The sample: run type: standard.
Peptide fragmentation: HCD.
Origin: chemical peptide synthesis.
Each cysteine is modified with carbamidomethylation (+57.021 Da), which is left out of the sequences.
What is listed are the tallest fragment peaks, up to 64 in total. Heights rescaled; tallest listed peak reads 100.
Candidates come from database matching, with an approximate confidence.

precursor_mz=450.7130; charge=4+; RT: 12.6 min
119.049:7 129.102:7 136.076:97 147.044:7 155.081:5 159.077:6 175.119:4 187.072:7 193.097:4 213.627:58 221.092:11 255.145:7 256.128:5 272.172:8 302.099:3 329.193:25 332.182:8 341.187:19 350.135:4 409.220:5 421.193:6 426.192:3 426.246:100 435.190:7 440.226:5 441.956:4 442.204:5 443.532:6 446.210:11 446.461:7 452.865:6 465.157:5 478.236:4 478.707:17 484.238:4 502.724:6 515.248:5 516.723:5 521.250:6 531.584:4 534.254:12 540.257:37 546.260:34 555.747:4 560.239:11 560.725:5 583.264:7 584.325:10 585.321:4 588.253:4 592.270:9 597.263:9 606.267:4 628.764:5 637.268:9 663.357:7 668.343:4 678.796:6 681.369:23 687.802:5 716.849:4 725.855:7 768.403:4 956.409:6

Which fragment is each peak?
136.076 Y immonium | 155.081 int. PG | 159.077 int. GT | 175.119 y1 | 187.072 int. GE | 193.097 a2 | 213.627 y4++ | 221.092 b2 | 255.145 y2-NH3 | 256.128 int. PGT | 272.172 y2 | 302.099 int. GED | 329.193 y3 | 332.182 y7-H2O++ | 341.187 y7++ | 350.135 b3 | 409.220 y4-NH3 | 426.246 y4 | 440.226 int. KSHS | 446.210 prec-H2O++++ | 446.461 prec-NH3++++ | 465.157 b4 | 484.238 y14+++ | 516.723 b9++ | 546.260 y16+++ | 560.239 b10++ | 628.764 b12-NH3++ | 663.357 y7-H2O | 668.343 y13++ | 678.796 b13-H2O++ | 681.369 y7 | 687.802 b13++ | 716.849 y14-H2O++ | 725.855 y14++ | 768.403 y8

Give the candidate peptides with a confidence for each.
YGEDSQKSHSPGTPGPR
Reliability: 99%
Lower-ranked matches: none